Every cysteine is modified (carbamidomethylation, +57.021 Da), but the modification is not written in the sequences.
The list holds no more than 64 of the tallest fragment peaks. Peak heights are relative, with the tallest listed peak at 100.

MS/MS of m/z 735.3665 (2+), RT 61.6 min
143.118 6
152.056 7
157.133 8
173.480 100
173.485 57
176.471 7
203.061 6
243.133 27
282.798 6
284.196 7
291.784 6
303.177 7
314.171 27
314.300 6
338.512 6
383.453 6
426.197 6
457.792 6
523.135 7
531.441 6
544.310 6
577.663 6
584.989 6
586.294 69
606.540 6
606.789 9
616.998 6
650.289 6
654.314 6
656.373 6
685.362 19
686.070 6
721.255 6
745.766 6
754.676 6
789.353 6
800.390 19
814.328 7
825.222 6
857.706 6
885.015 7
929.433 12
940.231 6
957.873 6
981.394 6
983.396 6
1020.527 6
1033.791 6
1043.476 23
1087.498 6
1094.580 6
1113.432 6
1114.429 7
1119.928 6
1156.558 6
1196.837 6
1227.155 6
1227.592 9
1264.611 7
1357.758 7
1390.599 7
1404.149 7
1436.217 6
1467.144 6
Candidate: LEALNEDVPGEAGR
Match confidence: 99%
Chemical formula: C61H100N18O24
Calculated monoisotopic mass: 1468.7158 Da
Precursor mass error: +1.8 ppm
Species: Chlamydomonas reinhardtii
Precursor neutral mass: 1468.718 Da
Peaks accounted for:
143.118 6 unassigned
152.056 7 unassigned
157.133 8 unassigned
173.480 100 unassigned
173.485 57 unassigned
176.471 7 unassigned
203.061 6 unassigned
243.133 27 b_2
282.798 6 unassigned
284.196 7 unassigned
291.784 6 unassigned
303.177 7 y_3
314.171 27 b_3
314.300 6 unassigned
338.512 6 unassigned
383.453 6 unassigned
426.197 6 unassigned
457.792 6 unassigned
523.135 7 unassigned
531.441 6 unassigned
544.310 6 unassigned
577.663 6 unassigned
584.989 6 unassigned
586.294 69 y_6
606.540 6 unassigned
606.789 9 unassigned
616.998 6 unassigned
650.289 6 unassigned
654.314 6 unassigned
656.373 6 unassigned
685.362 19 y_7
686.070 6 unassigned
721.255 6 unassigned
745.766 6 unassigned
754.676 6 unassigned
789.353 6 unassigned
800.390 19 y_8
814.328 7 unassigned
825.222 6 unassigned
857.706 6 unassigned
885.015 7 unassigned
929.433 12 y_9
940.231 6 unassigned
957.873 6 unassigned
981.394 6 unassigned
983.396 6 unassigned
1020.527 6 unassigned
1033.791 6 unassigned
1043.476 23 y_10
1087.498 6 unassigned
1094.580 6 unassigned
1113.432 6 unassigned
1114.429 7 unassigned
1119.928 6 unassigned
1156.558 6 y_11
1196.837 6 unassigned
1227.155 6 unassigned
1227.592 9 y_12
1264.611 7 unassigned
1357.758 7 unassigned
1390.599 7 unassigned
1404.149 7 unassigned
1436.217 6 unassigned
1467.144 6 unassigned

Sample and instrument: The sample was obtained from Chlamydomonas reinhardtii. Experimental condition: material: soluble secretome of mating gametes; extract: SDS-PAGE gel slice, tryptic digest. The protein sample was treated with trypsin for digestion. Tandem mass spectra were obtained on Orbitrap Fusion by means of HCD fragmentation.